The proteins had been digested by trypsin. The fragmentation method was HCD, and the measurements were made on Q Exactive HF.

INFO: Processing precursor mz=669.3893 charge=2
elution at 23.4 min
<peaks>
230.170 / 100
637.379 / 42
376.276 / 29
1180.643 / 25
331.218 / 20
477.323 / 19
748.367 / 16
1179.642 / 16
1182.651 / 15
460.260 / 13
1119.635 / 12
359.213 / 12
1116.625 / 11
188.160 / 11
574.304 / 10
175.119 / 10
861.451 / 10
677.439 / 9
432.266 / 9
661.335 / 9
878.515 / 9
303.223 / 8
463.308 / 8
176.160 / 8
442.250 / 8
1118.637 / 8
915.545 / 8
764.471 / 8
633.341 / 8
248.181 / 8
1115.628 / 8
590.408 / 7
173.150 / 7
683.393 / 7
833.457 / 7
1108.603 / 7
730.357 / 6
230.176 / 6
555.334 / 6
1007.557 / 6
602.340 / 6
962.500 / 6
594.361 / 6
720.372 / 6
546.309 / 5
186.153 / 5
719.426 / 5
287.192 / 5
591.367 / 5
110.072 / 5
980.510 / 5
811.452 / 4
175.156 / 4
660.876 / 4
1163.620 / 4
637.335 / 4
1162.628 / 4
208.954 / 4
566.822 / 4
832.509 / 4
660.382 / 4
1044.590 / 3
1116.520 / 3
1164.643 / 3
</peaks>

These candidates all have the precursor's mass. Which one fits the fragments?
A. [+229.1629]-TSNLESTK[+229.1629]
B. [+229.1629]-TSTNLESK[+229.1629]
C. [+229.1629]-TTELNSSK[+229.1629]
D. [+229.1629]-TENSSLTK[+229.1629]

D. Matching b and y ions: 6 for A, 6 for B, 6 for C and 14 for D.

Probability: 0.99
Assigned peaks: 230.17 intact tag; 303.22 a1; 331.22 b1; 376.28 y1; 432.27 a2; 442.25 b2-H2O; 460.26 b2; 477.32 y2; 546.31 a3; 574.30 b3; 590.41 y3; 633.34 a4; 660.38 precursor-H2O^2; 660.88 precursor-NH3^2; 661.34 b4; 677.44 y4; 720.37 a5; 730.36 b5-H2O; 748.37 b5; 764.47 y5; 833.46 a6; 861.45 b6; 878.52 y6; 962.50 b7; 1007.56 y7